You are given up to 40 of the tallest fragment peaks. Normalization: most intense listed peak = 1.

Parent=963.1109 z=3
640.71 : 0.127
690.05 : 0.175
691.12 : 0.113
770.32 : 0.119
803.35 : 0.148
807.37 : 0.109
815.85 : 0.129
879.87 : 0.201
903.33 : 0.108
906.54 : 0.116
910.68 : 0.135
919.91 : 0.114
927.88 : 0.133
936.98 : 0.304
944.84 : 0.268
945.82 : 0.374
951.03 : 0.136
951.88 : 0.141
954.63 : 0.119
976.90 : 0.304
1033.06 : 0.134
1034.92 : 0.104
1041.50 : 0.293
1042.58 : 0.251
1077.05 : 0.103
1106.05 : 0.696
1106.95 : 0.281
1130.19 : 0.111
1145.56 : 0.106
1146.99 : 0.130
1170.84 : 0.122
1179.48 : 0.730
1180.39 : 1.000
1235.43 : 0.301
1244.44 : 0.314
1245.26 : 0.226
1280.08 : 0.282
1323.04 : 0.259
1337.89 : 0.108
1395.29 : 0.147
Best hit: VDDAEFEENEVYAVDIVM[+15.9949]STGEGKPK (90%)
Modified residues: oxidation on M18; Formula: C124H191N29O48S; Monoisotopic mass: 2886.3117 Da; Explained intensity: 36%; Bond coverage: 8 of 25; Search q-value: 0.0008; Source protein: ERBB-3 BINDING PROTEIN 1 (KP509_06G082300, A0A8T2UPR5); Precursor neutral mass: 2886.311 Da; Order not shown by the fragments: V1-D3, N9-M18, S19-K24, P25-K26
Explained peaks:
1179.48: y21++
1106.05: y20++
1244.44: y22++
976.90: y18++
1041.50: y19++
1280.08: y23++
1323.04: b24++
803.35: y8
919.91: b16++ or y17++
1145.56: y11-NH3

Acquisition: The analysed material came from Ceratopteris richardii. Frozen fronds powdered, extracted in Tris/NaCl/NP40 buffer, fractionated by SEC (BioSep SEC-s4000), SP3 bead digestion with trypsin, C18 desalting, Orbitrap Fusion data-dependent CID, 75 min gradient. Recorded for this sample: run type: fraction series; material: frond extract; extract: native extract, size exclusion chromatography. Protein digestion was performed with trypsin. Data were collected on Orbitrap Fusion. Low-resolution MS/MS; allow 0.5 m/z on fragment masses.